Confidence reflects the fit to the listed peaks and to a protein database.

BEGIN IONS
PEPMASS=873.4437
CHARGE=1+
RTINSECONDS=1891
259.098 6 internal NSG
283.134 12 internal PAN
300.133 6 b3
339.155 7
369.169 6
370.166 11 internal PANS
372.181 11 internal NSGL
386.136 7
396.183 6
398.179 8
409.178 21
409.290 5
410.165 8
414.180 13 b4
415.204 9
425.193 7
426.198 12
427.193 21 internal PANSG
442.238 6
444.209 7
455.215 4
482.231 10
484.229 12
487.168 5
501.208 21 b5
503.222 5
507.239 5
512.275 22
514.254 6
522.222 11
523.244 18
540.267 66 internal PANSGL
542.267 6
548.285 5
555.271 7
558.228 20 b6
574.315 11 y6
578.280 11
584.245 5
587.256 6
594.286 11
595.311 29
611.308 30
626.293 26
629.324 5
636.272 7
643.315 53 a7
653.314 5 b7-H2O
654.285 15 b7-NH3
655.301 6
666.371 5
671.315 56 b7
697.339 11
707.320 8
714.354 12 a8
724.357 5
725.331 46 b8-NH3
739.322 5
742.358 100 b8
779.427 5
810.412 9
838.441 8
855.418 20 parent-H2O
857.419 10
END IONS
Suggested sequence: MPANSGLAL
Match probability: 0.99
Monoisotopic mass: 872.4426 Da
Intensity explained: 54%
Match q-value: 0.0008
From protein: Zinc finger C3H1 domain-containing protein (ZFC3H1, O60293)
Taxon: Homo sapiens
Observed mass: 872.436 Da
Residues whose order the peaks leave open: M1-A3

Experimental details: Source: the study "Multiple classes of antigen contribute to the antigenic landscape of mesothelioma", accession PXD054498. The material is from Homo sapiens. Sample details: material: pleural effusion cells; clinical group: epithelioid malignant pleural mesothelioma; extract: HLA class I peptides (W6/32 immunoprecipitation). Take into account that no protease digestion was applied to these peptides. The instrument in this experiment was Bruker Daltonics timsTOF series.